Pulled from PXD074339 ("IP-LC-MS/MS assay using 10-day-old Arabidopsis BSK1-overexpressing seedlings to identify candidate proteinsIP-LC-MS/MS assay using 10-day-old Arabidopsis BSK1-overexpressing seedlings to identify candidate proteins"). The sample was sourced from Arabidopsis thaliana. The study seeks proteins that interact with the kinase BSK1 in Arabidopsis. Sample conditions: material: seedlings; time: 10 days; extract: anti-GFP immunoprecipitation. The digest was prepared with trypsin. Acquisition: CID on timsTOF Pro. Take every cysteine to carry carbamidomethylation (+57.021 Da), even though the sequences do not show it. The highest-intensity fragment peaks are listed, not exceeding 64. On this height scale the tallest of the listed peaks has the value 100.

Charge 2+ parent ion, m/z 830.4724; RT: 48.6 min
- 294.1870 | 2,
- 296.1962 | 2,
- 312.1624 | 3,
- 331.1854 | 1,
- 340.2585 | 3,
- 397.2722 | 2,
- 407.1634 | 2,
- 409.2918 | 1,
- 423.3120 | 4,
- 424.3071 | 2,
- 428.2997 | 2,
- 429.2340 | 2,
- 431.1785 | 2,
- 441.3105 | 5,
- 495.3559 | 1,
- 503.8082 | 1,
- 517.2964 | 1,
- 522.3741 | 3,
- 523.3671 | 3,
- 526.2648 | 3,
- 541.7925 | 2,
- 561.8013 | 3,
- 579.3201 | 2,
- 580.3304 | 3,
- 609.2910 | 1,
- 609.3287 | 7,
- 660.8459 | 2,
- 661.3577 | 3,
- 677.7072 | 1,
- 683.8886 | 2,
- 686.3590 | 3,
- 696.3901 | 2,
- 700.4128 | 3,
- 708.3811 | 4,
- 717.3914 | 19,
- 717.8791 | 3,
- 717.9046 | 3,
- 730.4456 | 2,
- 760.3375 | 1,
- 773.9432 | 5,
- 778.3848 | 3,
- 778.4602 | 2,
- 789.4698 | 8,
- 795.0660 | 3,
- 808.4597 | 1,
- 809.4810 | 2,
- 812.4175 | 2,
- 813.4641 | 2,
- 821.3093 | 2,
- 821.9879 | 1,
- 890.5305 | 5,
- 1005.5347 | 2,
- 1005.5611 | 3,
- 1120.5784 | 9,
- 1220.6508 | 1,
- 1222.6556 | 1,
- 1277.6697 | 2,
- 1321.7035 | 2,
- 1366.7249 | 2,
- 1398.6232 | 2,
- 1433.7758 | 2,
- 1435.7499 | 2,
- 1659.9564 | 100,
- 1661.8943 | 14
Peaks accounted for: [(294.1870, "y2+"), (579.3201, "y4+"), (789.4698, "y6+"), (890.5305, "y7+"), (1005.5347, "y8+"), (1120.5784, "y9+"), (660.8459, "y11++"), (1433.7758, "y12+"), (717.3914, "y12++"), (773.9432, "y13++"), (340.2585, "b3+"), (441.3105, "b4+"), (683.8886, "b12++"), (708.3811, "y12-H2O++"), (522.3741, "b5-H2O+"), (431.1785, "internal TVDD")]
Possible identities: {"IILTVDDTPIREFK": "99%"}
Molecular formula: C76H126N18O23 | Precursor mass error: +3.6 ppm | Intensity explained: 26% | Bond coverage: 10 of 13 | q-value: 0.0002 | Protein: Xyloglucan endotransglucosylase/hydrolase protein 24 (XTH24, P24806) | Taxon: Arabidopsis thaliana